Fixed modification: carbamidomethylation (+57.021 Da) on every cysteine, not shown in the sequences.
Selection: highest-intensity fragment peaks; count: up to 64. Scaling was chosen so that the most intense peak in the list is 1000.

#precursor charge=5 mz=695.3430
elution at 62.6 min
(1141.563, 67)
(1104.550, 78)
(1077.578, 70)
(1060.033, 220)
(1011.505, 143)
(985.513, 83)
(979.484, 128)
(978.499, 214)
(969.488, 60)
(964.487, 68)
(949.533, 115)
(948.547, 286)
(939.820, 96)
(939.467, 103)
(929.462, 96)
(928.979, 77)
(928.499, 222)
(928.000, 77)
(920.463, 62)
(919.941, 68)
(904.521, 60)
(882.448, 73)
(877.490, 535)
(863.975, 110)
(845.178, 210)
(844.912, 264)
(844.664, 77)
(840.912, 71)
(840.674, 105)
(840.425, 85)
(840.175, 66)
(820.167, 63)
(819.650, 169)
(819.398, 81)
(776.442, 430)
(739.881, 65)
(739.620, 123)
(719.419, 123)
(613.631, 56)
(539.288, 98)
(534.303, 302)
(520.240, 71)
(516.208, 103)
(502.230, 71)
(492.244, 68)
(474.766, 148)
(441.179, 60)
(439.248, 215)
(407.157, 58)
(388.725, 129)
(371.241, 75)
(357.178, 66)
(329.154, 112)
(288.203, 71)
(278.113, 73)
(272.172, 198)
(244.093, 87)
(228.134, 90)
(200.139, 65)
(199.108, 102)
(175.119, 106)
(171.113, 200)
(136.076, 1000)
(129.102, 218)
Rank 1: PTGTYHGDSDLQLDRISVYYNEATGGKYVPR
Confidence: very high
Mods: none; Formula: C153H230N42O51; Precursor mass error: +2.6 ppm; Explained intensity: 57%; Bonds covered: 15 of 30; Protein match: Tubulin beta chain (TUBB, P07437); Position in protein: 32-62; Organism: Homo sapiens; Precursor neutral mass: 3471.679 Da; Residues the ladder does not order: P1-T2, G3-T4, D8-D10, L11-N21, G26-K27
Assigned peaks:
(1141.563, 67) (unknown)
(1104.550, 78) (unknown)
(1077.578, 70) (y10)
(1060.033, 220) (unknown)
(1011.505, 143) (unknown)
(985.513, 83) (unknown)
(979.484, 128) (unknown)
(978.499, 214) (y17-17^2+)
(969.488, 60) (unknown)
(964.487, 68) (unknown)
(949.533, 115) (unknown)
(948.547, 286) (unknown)
(939.820, 96) (unknown)
(939.467, 103) (y25^3+)
(929.462, 96) (unknown)
(928.979, 77) (unknown)
(928.499, 222) (unknown)
(928.000, 77) (unknown)
(920.463, 62) (y24^3+)
(919.941, 68) (b17-18^2+)
(904.521, 60) (unknown)
(882.448, 73) (unknown)
(877.490, 535) (y8)
(863.975, 110) (unknown)
(845.178, 210) (unknown)
(844.912, 264) (unknown)
(844.664, 77) (unknown)
(840.912, 71) (unknown)
(840.674, 105) (unknown)
(840.425, 85) (unknown)
(840.175, 66) (unknown)
(820.167, 63) (unknown)
(819.650, 169) (unknown)
(819.398, 81) (unknown)
(776.442, 430) (y7)
(739.881, 65) (unknown)
(739.620, 123) (unknown)
(719.419, 123) (y6)
(613.631, 56) (unknown)
(539.288, 98) (y10^2+)
(534.303, 302) (y4)
(520.240, 71) (b5)
(516.208, 103) (b10^2+)
(502.230, 71) (b5-18)
(492.244, 68) (a5)
(474.766, 148) (y9^2+)
(441.179, 60) (int(YYN))
(439.248, 215) (y8^2+)
(407.157, 58) (int(YNE))
(388.725, 129) (y7^2+)
(371.241, 75) (y3)
(357.178, 66) (b4)
(329.154, 112) (b6^2+)
(288.203, 71) (unknown)
(278.113, 73) (int(YN))
(272.172, 198) (y2)
(244.093, 87) (int(NE))
(228.134, 90) (a3)
(200.139, 65) (unknown)
(199.108, 102) (b2)
(175.119, 106) (y1)
(171.113, 200) (a2)
(136.076, 1000) (imm. Y)
(129.102, 218) (unknown)

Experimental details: The sample was sourced from Homo sapiens. Sample conditions: clinical group: histologically normal; time: fetal; material: gut; extract: basic reversed-phase peptide fractionation; method: basic reversed-phase fractionation, LTQ Orbitrap Elite; fraction: 13. Fragment ions were generated by HCD.